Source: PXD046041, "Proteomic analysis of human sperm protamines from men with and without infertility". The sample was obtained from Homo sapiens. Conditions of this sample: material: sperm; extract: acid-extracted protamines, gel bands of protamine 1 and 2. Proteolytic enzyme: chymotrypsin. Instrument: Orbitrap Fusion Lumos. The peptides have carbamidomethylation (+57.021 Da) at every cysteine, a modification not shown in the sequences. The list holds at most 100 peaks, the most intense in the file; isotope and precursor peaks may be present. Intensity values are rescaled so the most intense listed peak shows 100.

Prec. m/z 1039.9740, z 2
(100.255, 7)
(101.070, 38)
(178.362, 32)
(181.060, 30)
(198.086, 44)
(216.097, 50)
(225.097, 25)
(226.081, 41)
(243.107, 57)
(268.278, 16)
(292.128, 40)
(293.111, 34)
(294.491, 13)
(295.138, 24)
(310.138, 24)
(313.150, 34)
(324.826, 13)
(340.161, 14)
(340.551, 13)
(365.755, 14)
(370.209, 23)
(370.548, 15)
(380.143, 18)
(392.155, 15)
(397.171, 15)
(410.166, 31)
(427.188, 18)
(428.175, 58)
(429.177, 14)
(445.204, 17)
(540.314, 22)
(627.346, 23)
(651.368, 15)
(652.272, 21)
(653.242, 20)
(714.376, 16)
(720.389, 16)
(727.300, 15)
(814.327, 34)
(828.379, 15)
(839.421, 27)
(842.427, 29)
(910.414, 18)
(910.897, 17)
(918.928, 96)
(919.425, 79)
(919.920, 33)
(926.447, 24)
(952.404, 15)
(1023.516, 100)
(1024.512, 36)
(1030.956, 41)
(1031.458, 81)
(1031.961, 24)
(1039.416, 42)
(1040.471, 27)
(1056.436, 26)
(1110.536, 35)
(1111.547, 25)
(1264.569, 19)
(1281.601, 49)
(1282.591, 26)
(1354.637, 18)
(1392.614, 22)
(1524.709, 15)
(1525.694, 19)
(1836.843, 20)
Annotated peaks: 310.138 y2 | 397.171 y3 | 839.421 y8 | 926.447 y9 | 1023.516 y10 | 1110.536 y11 | 1281.601 y13 | 1524.709 y15 | 1836.843 y18 | 918.928 y18²⁺ | 243.107 b2 | 340.161 b3 | 427.188 b4 | 1056.436 b10 | 292.128 y2-H2O | 293.111 y2-NH3 | 380.143 y3-NH3 | 1264.569 y13-NH3 | 1392.614 y14-NH3 | 910.414 y18-NH3²⁺ | 225.097 b2-H2O | 226.081 b2-NH3 | 410.166 b4-NH3 | 652.272 b6-H2O | 653.242 b6-NH3 | 101.070 a1 | 1030.956 parent-H2O²⁺ | 1031.458 parent-NH3²⁺ | 198.086 internal SQ-H2O | 216.097 internal SQ | 295.138 internal PSQ-H2O | 313.150 internal PSQ | 370.209 internal PSGK | 428.175 internal PSQD | 540.314 internal PSGKGI | 429.177 internal PSQD+i | 919.425 y18²⁺+i | 919.920 y18²⁺+2i | 1024.512 y10+i | 1031.961 parent-NH3²⁺+i | 1111.547 y11+i
Matches:
- QNPSQDQGNSPSGKGISSQY 0.99
Mods: none
Molecular formula: C84H131N27O35
Intensity explained: 74%
Cleavages seen: 11 of 19
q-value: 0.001
From protein: Semenogelin-1 (SEMG1, P04279)
Species: Homo sapiens